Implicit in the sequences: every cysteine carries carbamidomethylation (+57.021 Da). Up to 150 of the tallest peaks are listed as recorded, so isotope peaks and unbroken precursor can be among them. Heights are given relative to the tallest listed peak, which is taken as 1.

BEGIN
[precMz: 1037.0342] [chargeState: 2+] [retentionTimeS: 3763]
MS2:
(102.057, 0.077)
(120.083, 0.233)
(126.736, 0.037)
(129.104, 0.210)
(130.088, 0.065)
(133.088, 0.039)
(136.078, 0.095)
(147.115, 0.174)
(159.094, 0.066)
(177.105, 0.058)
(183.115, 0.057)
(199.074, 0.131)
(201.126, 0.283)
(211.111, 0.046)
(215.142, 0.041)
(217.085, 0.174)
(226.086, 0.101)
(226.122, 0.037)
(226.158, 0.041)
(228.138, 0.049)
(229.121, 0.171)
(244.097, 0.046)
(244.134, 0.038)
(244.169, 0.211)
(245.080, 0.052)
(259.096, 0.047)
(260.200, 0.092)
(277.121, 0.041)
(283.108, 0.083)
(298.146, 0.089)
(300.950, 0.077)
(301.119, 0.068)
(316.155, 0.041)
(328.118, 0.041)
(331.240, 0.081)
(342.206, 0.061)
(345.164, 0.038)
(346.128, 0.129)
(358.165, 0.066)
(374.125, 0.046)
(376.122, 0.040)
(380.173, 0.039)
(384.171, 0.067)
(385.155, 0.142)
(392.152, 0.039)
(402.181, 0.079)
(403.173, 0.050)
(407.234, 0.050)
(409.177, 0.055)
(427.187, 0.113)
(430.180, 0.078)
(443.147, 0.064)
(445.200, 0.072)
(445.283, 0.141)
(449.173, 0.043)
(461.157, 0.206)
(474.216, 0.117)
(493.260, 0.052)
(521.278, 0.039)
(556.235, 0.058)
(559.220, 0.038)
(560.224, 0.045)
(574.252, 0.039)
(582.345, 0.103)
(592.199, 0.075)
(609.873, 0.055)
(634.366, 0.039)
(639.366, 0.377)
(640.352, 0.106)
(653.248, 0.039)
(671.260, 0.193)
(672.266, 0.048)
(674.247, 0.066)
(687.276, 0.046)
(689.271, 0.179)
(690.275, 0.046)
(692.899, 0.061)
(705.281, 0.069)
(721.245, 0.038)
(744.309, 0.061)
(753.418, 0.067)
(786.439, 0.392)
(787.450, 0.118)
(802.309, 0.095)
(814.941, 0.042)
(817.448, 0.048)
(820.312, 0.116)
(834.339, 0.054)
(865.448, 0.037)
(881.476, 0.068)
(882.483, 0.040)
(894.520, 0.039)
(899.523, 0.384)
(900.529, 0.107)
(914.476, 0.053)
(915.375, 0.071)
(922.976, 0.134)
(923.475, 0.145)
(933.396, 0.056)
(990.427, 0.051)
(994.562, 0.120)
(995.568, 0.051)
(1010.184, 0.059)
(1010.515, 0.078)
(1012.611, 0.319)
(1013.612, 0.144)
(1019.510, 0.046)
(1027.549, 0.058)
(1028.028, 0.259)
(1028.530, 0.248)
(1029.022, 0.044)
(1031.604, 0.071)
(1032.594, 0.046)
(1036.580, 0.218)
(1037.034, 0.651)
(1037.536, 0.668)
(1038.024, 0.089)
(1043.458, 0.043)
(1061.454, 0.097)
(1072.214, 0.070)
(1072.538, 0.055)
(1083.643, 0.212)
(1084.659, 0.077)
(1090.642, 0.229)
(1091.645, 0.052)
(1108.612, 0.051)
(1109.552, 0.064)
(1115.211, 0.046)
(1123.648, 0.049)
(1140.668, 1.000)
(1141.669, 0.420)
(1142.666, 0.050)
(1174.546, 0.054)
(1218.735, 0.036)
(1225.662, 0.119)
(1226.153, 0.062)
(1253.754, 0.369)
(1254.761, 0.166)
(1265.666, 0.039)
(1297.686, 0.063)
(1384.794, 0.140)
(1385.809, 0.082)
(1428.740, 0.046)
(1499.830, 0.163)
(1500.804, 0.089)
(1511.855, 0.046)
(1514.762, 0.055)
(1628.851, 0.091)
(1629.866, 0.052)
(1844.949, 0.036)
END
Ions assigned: 102.06 (a1); 120.08 (Imm-F); 129.10 (y1-18); 130.09 (y1-17); 147.12 (y1); 199.07 (internal SE-18); 201.13 (a2); 211.11 (b2-18); 217.09 (internal SE); 229.12 (b2); 245.08 (internal ED); 259.10 (internal EE); 260.20 (y2); 298.15 (b3-18); 316.16 (b3); 328.12 (internal SEE-18); 331.24 (y3); 346.13 (internal SEE); 374.13 (internal EED); 376.12 (internal EDM); 380.17 (internal GHNA); 427.19 (b4-18); 445.20 (b4); 445.28 (y4); 461.16 (internal SEED); 556.24 (b5-18); 574.25 (b5); 582.35 (y5); 639.37 (y6); 671.26 (b6-18); 672.27 (b6-18 13C); 689.27 (b6); 690.28 (b6 13C); 692.90 (y13(2+)); 786.44 (y7); 802.31 (b7-18); 814.94 (y15(2+)); 820.31 (b7); 899.52 (y8); 900.53 (y8 13C); 914.48 (y17-17(2+)); 915.38 (b8-18); 922.98 (y17(2+)); 923.48 (y17(2+) 13C); 933.40 (b8); 990.43 (b9); 1012.61 (y9); 1013.61 (y9 13C); 1028.03 (parent-18(2+)); 1028.53 (parent-18(2+) 13C); 1037.03 (parent(2+)); 1037.54 (parent(2+) 13C); 1043.46 (b10-18); 1061.45 (b10); 1083.64 (y10); 1123.65 (y11-17); 1140.67 (y11); 1141.67 (y11 13C); 1142.67 (y11 13C2); 1174.55 (b11); 1253.75 (y12); 1254.76 (y12 13C); 1384.79 (y13); 1385.81 (y13 13C); 1499.83 (y14); 1628.85 (y15); 1629.87 (y15 13C); 1844.95 (y17)
Ranking:
  EVSEEDMLGALLFGHNAIK	possible
  EVSEEDMLGALIFGHNAIK	possible
The sequence fits with Ile and with Leu.
Precursor neutral mass: 2072.054 Da

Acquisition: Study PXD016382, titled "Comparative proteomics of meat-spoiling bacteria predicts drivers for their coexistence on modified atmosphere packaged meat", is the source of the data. The sample: material: bacterial cells; medium: meat simulation medium; time: exponential growth phase. Proteins were proteolysed with trypsin. Fragment spectra were generated by HCD and measured on Q Exactive HF-X.